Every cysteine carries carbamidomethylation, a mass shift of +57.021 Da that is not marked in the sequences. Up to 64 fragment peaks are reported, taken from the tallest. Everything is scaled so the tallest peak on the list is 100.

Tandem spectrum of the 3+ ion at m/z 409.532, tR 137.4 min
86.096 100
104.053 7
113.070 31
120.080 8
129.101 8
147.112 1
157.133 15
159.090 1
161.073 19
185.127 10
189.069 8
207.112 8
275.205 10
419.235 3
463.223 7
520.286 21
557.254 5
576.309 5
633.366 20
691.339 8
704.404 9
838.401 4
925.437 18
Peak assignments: y1 = 147.112, y2 = 275.205, y4 = 576.309, y5 = 691.339, y6 = 838.401, y7 = 925.437, y7(2+) = 463.223, y9(2+) = 557.254, y1-H2O = 129.101, int. GM-CO = 161.073, int. GM = 189.069, immonium L/I = 86.096, immonium M = 104.053, immonium F = 120.080, immonium W = 159.090
Possible peptides:
1. IGMSFDWDKK | confident, 99%
Modifications: none
Elemental formula: C56H83N13O16S
Calculated mass: 1225.5801 Da
Bond coverage: 7 of 9
Protein: Lipid A deacylase (pagL-II, Q88I47)
Residues: 43-52
Measured neutral mass: 1225.574 Da
Apparently also in the isolation window: LAITFPR/2 at m/z 409.25, with b2 = 185.127, y3 = 419.235, y4 = 520.286, y5 = 633.366, y6 = 704.404

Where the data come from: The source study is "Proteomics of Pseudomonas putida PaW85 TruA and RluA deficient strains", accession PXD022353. Taxon: Pseudomonas putida KT2440. Sample details: strain: PaW85 (KT2440 isogenic); material: whole cells; genotype: wild type; medium: M9 glucose + casamino acids; time: mid-log phase. Proteolysis was carried out with trypsin. The mass spectrometer was LTQ Orbitrap XL.